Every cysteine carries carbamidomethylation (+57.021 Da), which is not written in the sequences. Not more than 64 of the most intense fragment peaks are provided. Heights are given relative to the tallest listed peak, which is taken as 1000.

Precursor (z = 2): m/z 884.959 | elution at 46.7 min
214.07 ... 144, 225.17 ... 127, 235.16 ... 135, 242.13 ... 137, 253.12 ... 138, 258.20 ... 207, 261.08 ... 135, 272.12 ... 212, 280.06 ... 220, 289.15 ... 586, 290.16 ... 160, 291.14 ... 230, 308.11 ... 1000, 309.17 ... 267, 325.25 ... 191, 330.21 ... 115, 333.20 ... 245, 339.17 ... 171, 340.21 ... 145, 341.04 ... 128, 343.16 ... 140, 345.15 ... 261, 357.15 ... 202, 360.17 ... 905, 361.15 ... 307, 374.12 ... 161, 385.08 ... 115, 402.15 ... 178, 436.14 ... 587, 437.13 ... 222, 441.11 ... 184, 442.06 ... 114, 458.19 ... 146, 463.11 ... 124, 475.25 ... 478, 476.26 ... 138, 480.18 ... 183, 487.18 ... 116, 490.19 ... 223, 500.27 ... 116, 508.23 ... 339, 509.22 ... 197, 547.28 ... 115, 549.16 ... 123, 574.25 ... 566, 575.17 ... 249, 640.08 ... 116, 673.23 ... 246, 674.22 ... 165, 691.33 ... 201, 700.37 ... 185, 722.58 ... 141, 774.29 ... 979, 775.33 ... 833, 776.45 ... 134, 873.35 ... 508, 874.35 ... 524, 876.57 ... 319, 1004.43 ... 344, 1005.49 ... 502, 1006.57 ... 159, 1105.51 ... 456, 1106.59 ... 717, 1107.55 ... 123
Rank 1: EAGIHPYILLDVDGEK, good
PTMs: none
Molecular formula: C80H125N19O26
Calculated monoisotopic mass: 1767.9043 Da
Backbone bonds with an ion: 3 of 15
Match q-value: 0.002
Species: Bacillus subtilis
Precursor neutral mass: 1767.903 Da
Residues whose order the peaks leave open: E1-H5, P6-D11, V12-D13, G14-K16
Fragment ions:
333.20,y_3
547.28,y_5
508.23,b_5
490.19,b_5-18
343.16,a_4
480.18,a_5
258.20,b_3 or y_2-18

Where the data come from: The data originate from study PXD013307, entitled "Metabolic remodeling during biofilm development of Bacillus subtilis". The sample was sourced from Bacillus subtilis subsp. subtilis NCIB 3610 = ATCC 6051 = DSM 10. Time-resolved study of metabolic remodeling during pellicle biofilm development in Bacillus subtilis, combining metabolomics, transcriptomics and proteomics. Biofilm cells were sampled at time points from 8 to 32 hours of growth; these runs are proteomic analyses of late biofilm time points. Digest: trypsin. The peptide ions were fragmented by HCD. MS2 resolution: low (0.5 m/z tolerance).